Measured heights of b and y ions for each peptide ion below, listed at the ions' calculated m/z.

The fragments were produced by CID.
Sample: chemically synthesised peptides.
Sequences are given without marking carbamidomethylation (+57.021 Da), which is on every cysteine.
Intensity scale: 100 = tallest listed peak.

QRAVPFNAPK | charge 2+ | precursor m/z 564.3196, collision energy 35
244.1656	52	y2
276.6663	1	b5++
285.1670	5	b2
315.2027	10	y3
337.1870	1	y6++
350.2005	1	b6++
356.2041	4	b3
407.2219	11	b7++
422.2398	1	y8++
429.2456	11	y4
442.7405	11	b8++
455.2725	44	b4
491.2669	4	b9++
500.2903	4	y9++
552.3253	4	b5
576.3140	2	y5
673.3668	42	y6
699.3937	11	b6
772.4352	3	y7
813.4366	20	b7
843.4723	12	y8
884.4737	100	b8
981.5265	1	b9
999.5734	4	y9

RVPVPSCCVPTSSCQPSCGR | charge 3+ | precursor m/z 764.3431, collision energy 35
232.1404	1	y2
240.1052	1	y4++
256.1768	2	b2
275.1790	1	b5++
288.6316	1	y5++
318.6950	1	b6++
352.6609	3	y6++
353.2296	3	b3
392.1711	4	y3
432.6762	2	y7++
452.2980	28	b4
476.1922	3	y8++
478.7257	13	b8++
479.2031	13	y4
519.7082	8	y9++
528.2599	75	b9++
549.3508	4	b5
570.2321	5	y10++
576.2559	61	y5
618.7584	100	y11++
627.3101	10	b11++
636.3828	10	b6
668.2927	10	y12++
670.8261	12	b12++
704.3145	14	y6
714.3421	20	b13++
748.3080	8	y13++
794.3575	13	b14++
796.4134	8	b7
828.3233	2	y14++
858.3867	90	b15++
864.3451	10	y7
906.9131	5	b16++
920.3657	62	y16++
950.4291	5	b17++
951.3771	16	y8
956.4441	9	b8
969.8999	2	y17++
1018.4263	7	y18++
1030.4445	14	b18++
1038.4092	10	y9
1055.5125	52	b9
1058.9552	4	b19++
1139.4568	6	y10
1152.5653	2	b10
1236.5095	58	y11
1253.6129	5	b11
1335.5780	2	y12
1340.6449	2	b12
1427.6770	1	b13
1587.7076	1	b14
1715.7662	1	b15

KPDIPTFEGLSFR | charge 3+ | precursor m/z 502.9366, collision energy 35
171.0946	1	b3++
175.1190	1	y1
205.1133	1	y3++
226.1550	1	b2
261.6554	3	y4++
276.1630	1	b5++
290.1661	3	y5++
322.1874	18	y2
326.6869	4	b6++
341.1819	2	b3
354.6874	7	y6++
400.2211	5	b7++
409.2194	51	y3
428.2216	16	y7++
454.2660	32	b4
464.7424	100	b8++
493.2531	19	b9++
522.3035	18	y4
527.2719	8	y9++
549.7951	39	b10++
579.3250	72	y5
583.8138	1	y10++
593.3112	23	b11++
641.3273	1	y11++
652.3665	14	b6
666.8453	2	b12++
708.3675	16	y6
799.4349	13	b7
855.4359	2	y7
928.4775	3	b8
956.4836	1	y8
985.4989	3	b9
1053.5364	1	y9
1098.5830	1	b10

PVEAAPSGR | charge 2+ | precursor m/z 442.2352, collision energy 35
175.1190	11	y1
197.1284	27	b2
232.1404	1	y2
244.1348	4	y5++
279.6534	1	y6++
319.1725	2	y3
326.1711	23	b3
344.1747	2	y7++
393.7089	5	y8++
397.2082	22	b4
416.2252	56	y4
468.2453	22	b5
487.2623	26	y5
558.2994	32	y6
565.2980	3	b6
652.3301	1	b7
687.3420	100	y7
709.3515	3	b8
786.4105	8	y8

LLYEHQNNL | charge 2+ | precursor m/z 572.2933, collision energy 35
227.1754	29	b2
246.1448	9	y2
313.1562	2	y5++
360.1878	4	y3
377.6776	1	y6++
390.2387	4	b3
392.7030	2	b6++
449.7245	15	b7++
459.2092	33	y7++
488.2463	18	y4
506.7460	100	b8++
515.7513	41	y8++
519.2813	8	b4
625.3052	16	y5
656.3402	7	b5
754.3478	13	y6
784.3988	8	b6
898.4418	26	b7
917.4112	87	y7
1012.4847	10	b8
1030.4952	5	y8

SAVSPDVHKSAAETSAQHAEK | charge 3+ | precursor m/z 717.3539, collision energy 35
258.1448	4	b3
276.1554	1	y2
345.1768	8	b4
347.1925	2	y3
397.1956	1	b8++
436.2170	3	y8++
442.2296	1	b5
461.2431	1	b9++
484.2514	4	y4
500.7383	1	y9++
536.2569	2	y10++
540.2776	3	b11++
557.2566	1	b6
571.7755	1	y11++
575.7962	2	b12++
612.3100	5	y5
615.2914	3	y12++
640.3175	5	b13++
656.3250	1	b7
679.3389	6	y13++
683.3471	9	y6
690.8413	6	b14++
734.3574	1	b15++
747.8684	8	y14++
769.8759	1	b16++
770.3792	11	y7
793.3839	2	b8
797.4026	12	y15++
833.9052	5	b17++
854.9161	7	y16++
871.4268	14	y8
903.4424	100	y17++
921.4789	2	b9
946.9585	84	y18++
996.4927	33	y19++
1000.4694	8	y9
1002.4745	13	b20++
1008.5109	1	b10
1071.5065	7	y10
1079.5480	1	b11
1142.5437	1	y11
1150.5851	1	b12
1229.5757	3	y12
1279.6277	1	b13
1357.6707	1	y13
1380.6754	1	b14
1467.7074	1	b15
1494.7295	1	y14
1538.7445	1	b16

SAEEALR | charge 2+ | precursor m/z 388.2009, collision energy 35
159.0764	37	b2
175.1190	26	y1
288.1190	26	b3
288.2030	26	y2
309.1663	18	y5++
344.6848	12	y6++
359.2401	53	y3
417.1616	11	b4
488.1987	39	b5
488.2827	39	y4
601.2828	7	b6
617.3253	100	y5
688.3624	4	y6

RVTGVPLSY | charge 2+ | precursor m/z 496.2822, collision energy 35
182.0812	11	y1
256.1768	1	b2
257.1608	1	b5++
269.1132	18	y2
305.6872	2	b6++
357.2245	1	b3
362.2292	2	b7++
382.1973	1	y3
405.7452	21	b8++
414.2459	1	b4
479.2500	87	y4
513.3143	100	b5
578.3184	1	y5
610.3671	1	b6
635.3399	1	y6
723.4512	27	b7
736.3876	1	y7
810.4832	24	b8
835.4560	1	y8

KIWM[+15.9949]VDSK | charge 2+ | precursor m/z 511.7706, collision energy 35
147.1128	1	y1
234.1448	54	y2
242.1863	2	b2
288.1541	1	b4++
298.1414	1	y5++
337.6884	1	b5++
349.1718	2	y3
391.1811	1	y6++
428.2656	1	b3
438.7178	1	b7++
447.7231	1	y7++
448.2402	2	y4
575.3010	1	b4
595.2756	3	y5
674.3694	2	b5
781.3549	29	y6
789.3964	100	b6
876.4284	4	b7
894.4390	25	y7

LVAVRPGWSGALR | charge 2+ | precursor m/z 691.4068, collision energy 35
213.1598	5	b2
284.1969	9	b3
288.2030	2	y2
347.2239	1	b7++
359.2401	3	y3
383.2653	4	b4
416.2616	3	y4
422.2272	4	y8++
440.2636	2	b8++
500.2778	3	y9++
503.2936	10	y5
512.2903	2	b10++
539.3664	31	b5
547.8089	1	b11++
549.8120	4	y10++
585.3306	12	y11++
604.3510	8	b12++
636.4191	8	b6
693.4406	1	b7
746.3944	5	y7
843.4471	100	y8
879.5200	9	b8
966.5519	3	b9
999.5483	2	y9
1023.5734	4	b10
1094.6106	13	b11
1098.6167	1	y10
1169.6538	8	y11
1207.6946	34	b12

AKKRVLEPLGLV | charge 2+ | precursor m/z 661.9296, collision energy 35
200.1394	1	b2
231.1703	1	y2
288.1918	1	y3
328.2343	1	b3
348.7476	1	b6++
401.2758	1	y4
413.2689	1	b7++
461.7953	1	b8++
484.3354	1	b4
498.3160	16	y9++
498.3286	16	y5
518.3373	17	b9++
546.8480	12	b10++
562.3635	1	y10++
583.4039	2	b5
603.3901	100	b11++
626.4110	2	y11++
627.3712	4	y6
696.4879	10	b6
740.4553	1	y7
825.5305	26	b7
839.5237	1	y8
922.5833	1	b8
995.6248	3	y9
1035.6674	2	b9
1092.6888	2	b10
1123.7197	1	y10
1205.7728	1	b11

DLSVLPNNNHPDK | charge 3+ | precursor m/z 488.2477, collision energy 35
147.1128	1	y1
229.1183	11	b2
262.1397	1	y2
305.6508	1	y5++
316.1503	4	b3
359.1925	1	y3
362.6723	1	y6++
415.2187	2	b4
419.6937	1	y7++
468.2201	14	y8++
496.2514	1	y4
524.7621	20	y9++
528.3028	1	b5
574.2964	17	y10++
601.3016	1	b11++
610.2944	1	y5
617.8124	100	y11++
625.3555	1	b6
658.8151	1	b12++
674.3544	1	y12++
724.3373	1	y6
739.3985	1	b7
853.4414	1	b8
935.4330	1	y8
1104.5432	1	b10

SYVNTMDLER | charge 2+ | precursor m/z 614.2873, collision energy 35
175.1190	5	y1
251.1026	50	b2
304.1616	12	y2
332.1602	1	y5++
350.1711	29	b3
382.6840	4	y6++
417.2456	11	y3
464.2140	15	b4
489.2397	43	y8++
532.2725	45	y4
565.2617	39	b5
663.3130	44	y5
696.3021	17	b6
764.3607	42	y6
811.3291	9	b7
878.4036	100	y7
924.4131	11	b8
977.4720	80	y8
1053.4557	14	b9
1140.5354	1	y9

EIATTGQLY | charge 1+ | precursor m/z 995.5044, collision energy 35
295.1652	1	y2
314.1711	1	b3
415.2187	1	b4
423.2238	3	y3
480.2453	19	y4
516.2664	3	b5
573.2878	3	b6
581.2930	14	y5
682.3406	30	y6
701.3464	30	b7
753.3777	26	y7
814.4305	100	b8
866.4618	1	y8